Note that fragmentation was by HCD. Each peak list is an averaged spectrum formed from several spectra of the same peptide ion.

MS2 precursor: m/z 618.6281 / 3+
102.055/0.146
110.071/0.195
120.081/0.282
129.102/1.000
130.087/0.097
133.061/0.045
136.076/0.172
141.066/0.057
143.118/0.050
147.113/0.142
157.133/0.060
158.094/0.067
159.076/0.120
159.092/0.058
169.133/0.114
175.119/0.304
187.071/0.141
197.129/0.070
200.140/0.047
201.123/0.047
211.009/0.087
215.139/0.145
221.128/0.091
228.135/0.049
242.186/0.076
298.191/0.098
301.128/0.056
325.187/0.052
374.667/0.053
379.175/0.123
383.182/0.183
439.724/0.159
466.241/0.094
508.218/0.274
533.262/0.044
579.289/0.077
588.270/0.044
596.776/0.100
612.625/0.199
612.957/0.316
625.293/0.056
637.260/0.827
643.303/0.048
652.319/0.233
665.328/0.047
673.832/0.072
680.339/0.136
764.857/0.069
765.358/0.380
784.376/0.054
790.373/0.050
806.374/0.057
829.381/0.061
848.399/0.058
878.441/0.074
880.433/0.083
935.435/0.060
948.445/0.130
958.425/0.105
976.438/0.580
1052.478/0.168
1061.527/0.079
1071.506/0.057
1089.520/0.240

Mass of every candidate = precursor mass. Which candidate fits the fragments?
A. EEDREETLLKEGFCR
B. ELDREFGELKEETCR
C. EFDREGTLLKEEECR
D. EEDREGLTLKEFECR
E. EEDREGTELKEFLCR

B
Count the b and y ions that match: 1 for A, 14 for B, 3 for C, 2 for D and 1 for E.

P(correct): 99%
Identified fragments:
175.119	y1
379.175	y3
508.218	y4
637.260	y5
765.358	y6
383.182	y6++
878.441	y7
439.724	y7++
806.374	y13++
643.303	b5
790.373	b6
976.438	b8
1089.520	b9
673.832	b11++
158.094	y1-NH3
374.667	y6-NH3++
625.293	b5-H2O
829.381	b7-H2O
958.425	b8-H2O
1071.506	b9-H2O
102.055	a1
215.139	a2
948.445	a8
1061.527	a9
612.625	precursor-H2O+++
612.957	precursor-NH3+++
159.076	int(GE-CO)
187.071	int(GE)
242.186	int(LK)
120.081	imm. F